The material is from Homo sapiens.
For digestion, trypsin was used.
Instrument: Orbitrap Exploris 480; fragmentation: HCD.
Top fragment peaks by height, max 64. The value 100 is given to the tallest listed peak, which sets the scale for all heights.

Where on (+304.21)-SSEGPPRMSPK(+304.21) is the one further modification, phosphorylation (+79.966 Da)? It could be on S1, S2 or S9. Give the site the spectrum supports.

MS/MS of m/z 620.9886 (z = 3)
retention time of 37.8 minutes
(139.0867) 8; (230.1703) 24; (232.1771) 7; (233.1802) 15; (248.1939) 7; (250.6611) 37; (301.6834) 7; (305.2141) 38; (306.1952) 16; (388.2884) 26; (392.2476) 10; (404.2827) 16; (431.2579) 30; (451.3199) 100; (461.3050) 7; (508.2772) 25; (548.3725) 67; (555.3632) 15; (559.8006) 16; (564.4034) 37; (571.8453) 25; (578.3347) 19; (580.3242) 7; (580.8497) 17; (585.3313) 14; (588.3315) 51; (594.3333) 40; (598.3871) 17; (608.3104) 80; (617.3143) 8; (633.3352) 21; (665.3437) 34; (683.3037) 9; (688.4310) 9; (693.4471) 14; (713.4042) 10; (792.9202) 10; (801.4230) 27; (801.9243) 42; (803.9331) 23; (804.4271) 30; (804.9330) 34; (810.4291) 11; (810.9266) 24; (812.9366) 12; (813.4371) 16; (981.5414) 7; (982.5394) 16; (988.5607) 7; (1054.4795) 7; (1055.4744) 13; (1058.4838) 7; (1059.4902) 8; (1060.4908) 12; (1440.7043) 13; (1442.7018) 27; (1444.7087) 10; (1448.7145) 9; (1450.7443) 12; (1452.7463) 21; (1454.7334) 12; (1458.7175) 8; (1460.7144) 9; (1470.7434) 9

b7^2 at 508.2772 and b4 at 665.3437 can be matched with the modification on S9, but not with it on S2. Putting the modification on S9 matches b1 at 392.2476, b7^2 at 508.2772 and b4 at 665.3437; putting it on S1 does not. The location is S9: (+304.21)-SSEGPPRMS(+79.97)PK(+304.21).

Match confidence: 99%
Fragment ions: y1 +K(+304.21) (451.3199) | y2 +P (548.3725) | b1 +(+304.21)-S (392.2476) | b4 +SEG (665.3437) | b7^2 +PPR (508.2772) | y8-H3PO4^2 (578.3347) | a3 (580.3242) | parent-H3PO4^3 (588.3315) | cleaved tag (305.2141)